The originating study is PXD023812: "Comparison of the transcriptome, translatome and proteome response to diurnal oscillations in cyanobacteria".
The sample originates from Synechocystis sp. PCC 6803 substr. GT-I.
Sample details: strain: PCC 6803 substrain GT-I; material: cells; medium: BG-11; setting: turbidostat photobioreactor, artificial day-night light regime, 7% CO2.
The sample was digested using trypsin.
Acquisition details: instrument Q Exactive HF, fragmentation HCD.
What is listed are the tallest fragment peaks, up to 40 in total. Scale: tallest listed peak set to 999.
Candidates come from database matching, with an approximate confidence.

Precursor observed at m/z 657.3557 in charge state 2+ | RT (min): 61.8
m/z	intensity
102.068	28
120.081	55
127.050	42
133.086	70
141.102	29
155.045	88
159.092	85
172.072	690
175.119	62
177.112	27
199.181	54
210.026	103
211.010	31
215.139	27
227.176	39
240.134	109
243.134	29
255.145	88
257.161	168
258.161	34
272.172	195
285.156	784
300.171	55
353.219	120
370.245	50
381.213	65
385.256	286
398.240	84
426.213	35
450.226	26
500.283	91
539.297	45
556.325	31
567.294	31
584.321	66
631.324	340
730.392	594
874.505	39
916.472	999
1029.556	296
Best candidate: GNLLWVMDLPR
Est. probability: 99%
Modified residues: none
Calculated mass: 1312.6962 Da
Observed mass: 1312.697 Da
Order not shown by the fragments: G1-N2
What each peak is: 155.05 -> b2-NH3, 159.09 -> imm. W, 172.07 -> b2, 175.12 -> y1, 199.18 -> internal LL-CO, 227.18 -> internal LL, 255.15 -> y2-NH3, 257.16 -> a3, 272.17 -> y2, 285.16 -> b3, 300.17 -> internal LW, 370.25 -> a4, 381.21 -> b4-NH3, 385.26 -> y3, 398.24 -> b4, 450.23 -> y7-NH3^2, 500.28 -> y4, 556.33 -> a5, 567.29 -> b5-NH3, 584.32 -> b5, 631.32 -> y5, 730.39 -> y6, 916.47 -> y7, 1029.56 -> y8